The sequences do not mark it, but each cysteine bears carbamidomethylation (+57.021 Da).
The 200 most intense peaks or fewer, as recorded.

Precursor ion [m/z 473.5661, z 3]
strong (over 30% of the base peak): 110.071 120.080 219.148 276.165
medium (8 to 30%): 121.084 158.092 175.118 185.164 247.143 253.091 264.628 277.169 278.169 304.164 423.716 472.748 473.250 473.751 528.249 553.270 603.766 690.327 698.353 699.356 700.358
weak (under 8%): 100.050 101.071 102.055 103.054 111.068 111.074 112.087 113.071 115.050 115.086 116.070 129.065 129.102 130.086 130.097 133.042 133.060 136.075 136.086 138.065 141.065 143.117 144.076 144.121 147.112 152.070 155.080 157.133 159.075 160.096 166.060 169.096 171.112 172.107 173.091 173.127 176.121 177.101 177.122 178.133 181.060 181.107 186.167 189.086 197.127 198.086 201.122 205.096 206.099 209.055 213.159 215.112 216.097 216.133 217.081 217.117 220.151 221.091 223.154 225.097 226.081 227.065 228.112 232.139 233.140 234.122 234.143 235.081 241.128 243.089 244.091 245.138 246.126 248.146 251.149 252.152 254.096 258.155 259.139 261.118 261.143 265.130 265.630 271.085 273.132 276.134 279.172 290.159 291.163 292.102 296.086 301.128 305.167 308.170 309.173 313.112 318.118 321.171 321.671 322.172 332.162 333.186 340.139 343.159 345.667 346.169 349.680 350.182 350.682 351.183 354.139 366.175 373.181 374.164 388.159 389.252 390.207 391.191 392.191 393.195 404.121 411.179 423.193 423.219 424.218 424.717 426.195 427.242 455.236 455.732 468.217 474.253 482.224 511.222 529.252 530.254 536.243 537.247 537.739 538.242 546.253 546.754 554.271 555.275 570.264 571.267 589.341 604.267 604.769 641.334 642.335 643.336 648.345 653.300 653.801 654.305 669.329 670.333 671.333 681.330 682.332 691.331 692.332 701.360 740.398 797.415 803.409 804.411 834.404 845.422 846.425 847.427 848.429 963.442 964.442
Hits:
  IVDQCIHYGTGR (high)
Modifications: only the fixed ones | Chemical formula: C60H95N19O19S | Calculated monoisotopic mass: 1417.6772 Da | Bonds covered: 11 of 11 | Protein match: Calcium-transporting ATPase (bma-sca-1, A0A0I9R347) | Residues: 547-558 | Precursor neutral mass: 1417.676 Da
Peak labels: 101.07 (immonium Q); 110.07 (immonium H); 111.07 (immonium H M+1); 112.09 (immonium R-17); 133.04 (immonium C(cam)); 136.08 (immonium Y); 158.09 (y1-17); 175.12 (y1); 176.12 (y1 M+1); 185.16 (a2); 186.17 (a2 M+1); 198.09 (int(GTG-18)); 213.16 (b2); 215.11 (y2-17); 216.10 (int(GTG)); 232.14 (y2); 233.14 (y2 M+1); 333.19 (y3); 343.16 (int(VDQ)); 345.67 (y6^2); 346.17 (y6^2 M+1); 373.18 (y4-17); 390.21 (y4); 404.12 (int(DQC)); 411.18 (int(CIH)); 482.22 (y8^2); 536.24 (y5-17); 537.25 (y9-18^2); 537.74 (y9-17^2); 538.24 (y9-17^2 M+1); 546.25 (y9^2); 546.75 (y9^2 M+1); 553.27 (y5); 554.27 (y5 M+1); 555.28 (y5 M+2); 603.77 (y10^2); 604.27 (y10^2 M+1); 604.77 (y10^2 M+2); 653.30 (y11^2); 653.80 (y11^2 M+1); 654.31 (y11^2 M+2); 690.33 (y6); 691.33 (y6 M+1); 692.33 (y6 M+2); 803.41 (y7); 804.41 (y7 M+1); 963.44 (y8); 964.44 (y8 M+1)
Likely co-fragmented peptide: VFGLHDTR, charge 2, m/z 472.75; its peaks: 247.14 (b2); 276.17 (y2); 304.16 (b3); 391.19 (y3); 528.25 (y4); 641.33 (y5); 669.33 (b6); 698.35 (y6); 845.42 (y7)

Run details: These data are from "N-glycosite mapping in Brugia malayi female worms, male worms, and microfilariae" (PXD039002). Taxon: Brugia malayi. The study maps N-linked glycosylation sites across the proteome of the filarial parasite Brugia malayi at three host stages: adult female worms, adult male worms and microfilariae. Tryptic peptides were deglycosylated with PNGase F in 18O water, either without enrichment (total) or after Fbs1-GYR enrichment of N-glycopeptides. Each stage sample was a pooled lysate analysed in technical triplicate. Conditions of this sample: material: microfilariae; time: microfilariae; treatment: PNGase F deglycosylation in 18O water; extract: total tryptic peptides (no enrichment). Proteolytic enzyme: trypsin. MS instrument: Q Exactive | fragmentation: HCD.